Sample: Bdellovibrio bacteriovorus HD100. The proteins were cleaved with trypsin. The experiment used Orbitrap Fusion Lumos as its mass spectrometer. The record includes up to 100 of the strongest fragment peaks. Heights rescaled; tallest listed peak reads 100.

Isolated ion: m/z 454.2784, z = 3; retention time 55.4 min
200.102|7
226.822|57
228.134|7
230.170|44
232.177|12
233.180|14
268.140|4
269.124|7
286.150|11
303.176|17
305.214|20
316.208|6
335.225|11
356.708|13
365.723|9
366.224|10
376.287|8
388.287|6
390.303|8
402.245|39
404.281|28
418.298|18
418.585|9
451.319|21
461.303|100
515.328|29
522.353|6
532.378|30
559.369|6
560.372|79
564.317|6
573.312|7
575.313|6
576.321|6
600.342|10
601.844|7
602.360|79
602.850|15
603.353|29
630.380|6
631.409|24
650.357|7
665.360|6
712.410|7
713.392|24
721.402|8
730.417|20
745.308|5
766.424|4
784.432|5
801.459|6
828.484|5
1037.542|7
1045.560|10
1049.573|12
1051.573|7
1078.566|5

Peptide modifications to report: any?
Yes, a TMTpro tag on the N-terminus.

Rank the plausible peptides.
[TMTpro]-VGVAQSIVQR
Confidence in the match: 99%

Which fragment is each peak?
| m/z | ion |
|---|---|
| 303.18 | y2 |
| 402.25 | y3 |
| 515.33 | y4 |
| 602.36 | y5 |
| 730.42 | y6 |
| 801.46 | y7 |
| 404.28 | b1 |
| 461.30 | b2 |
| 560.37 | b3 |
| 631.41 | b4 |
| 286.15 | y2-NH3 |
| 712.41 | y6-H2O |
| 713.39 | y6-NH3 |
| 356.71 | y6-H2O(2+) |
| 784.43 | y7-NH3 |
| 828.48 | b6-H2O |
| 376.29 | a1 |
| 532.38 | a3 |
| 200.10 | int. AQ |
| 228.13 | int. VQ |
| 305.21 | cleaved tag |

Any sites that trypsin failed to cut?
Zero missed sites.